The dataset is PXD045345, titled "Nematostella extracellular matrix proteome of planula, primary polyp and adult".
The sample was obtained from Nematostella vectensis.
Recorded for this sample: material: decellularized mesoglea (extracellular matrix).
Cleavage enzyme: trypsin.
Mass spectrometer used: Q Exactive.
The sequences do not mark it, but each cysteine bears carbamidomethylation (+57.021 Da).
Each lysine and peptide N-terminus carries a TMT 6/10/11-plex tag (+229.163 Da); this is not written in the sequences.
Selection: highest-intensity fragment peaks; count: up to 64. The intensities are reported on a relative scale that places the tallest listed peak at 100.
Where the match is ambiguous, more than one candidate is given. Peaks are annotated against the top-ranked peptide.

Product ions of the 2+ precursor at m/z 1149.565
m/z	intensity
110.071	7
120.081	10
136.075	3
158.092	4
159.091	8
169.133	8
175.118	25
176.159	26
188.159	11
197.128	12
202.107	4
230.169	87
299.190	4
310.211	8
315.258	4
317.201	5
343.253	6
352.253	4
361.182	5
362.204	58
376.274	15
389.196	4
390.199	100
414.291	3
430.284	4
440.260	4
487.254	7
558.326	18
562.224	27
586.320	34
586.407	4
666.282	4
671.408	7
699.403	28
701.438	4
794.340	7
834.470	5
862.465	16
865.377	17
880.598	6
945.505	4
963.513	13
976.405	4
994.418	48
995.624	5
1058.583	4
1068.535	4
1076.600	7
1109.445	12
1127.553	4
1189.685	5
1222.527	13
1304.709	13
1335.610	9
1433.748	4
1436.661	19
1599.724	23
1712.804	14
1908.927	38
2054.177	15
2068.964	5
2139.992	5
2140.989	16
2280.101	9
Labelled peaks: 175.12 is y(1); 361.18 is y(3); 666.28 is y(5); 794.34 is y(7); 865.38 is y(8); 994.42 is y(9); 1109.45 is y(10); 1222.53 is y(11); 1335.61 is y(12); 1436.66 is y(13); 1599.72 is y(14); 1712.80 is y(15); 1908.93 is y(17); 390.20 is b(1); 487.25 is b(2); 586.32 is b(3); 699.40 is b(4); 862.47 is b(5); 963.51 is b(6); 1076.60 is b(7); 1189.69 is b(8); 1304.71 is b(9); 1433.75 is b(10); 158.09 is y(1)-NH3; 562.22 is y(4)-NH3; 976.41 is y(9)-H2O; 945.51 is b(6)-H2O; 1058.58 is b(7)-H2O; 362.20 is a(1); 558.33 is a(3); 671.41 is a(4); 834.47 is a(5); 169.13 is int PV-CO; 197.13 is int PV; 310.21 is int PVL; 136.08 is imm. Y; 159.09 is imm. W; 230.17 is intact tag
Sequence: CPVLYTLLDEAGASW[Dioxidation]GER
Estimated probability: 90%
Competing matches: nothing close
Modified residues: dioxidation on W15 | Chemical formula: C98[13C]4H157N24[15N]O33S | Backbone bonds with an ion: 14 of 17 | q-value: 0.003 | Source protein: FAD-dependent oxidoreductase (NEMVEDRAFT_v1g89573, A7RQ00) | Species: Nematostella vectensis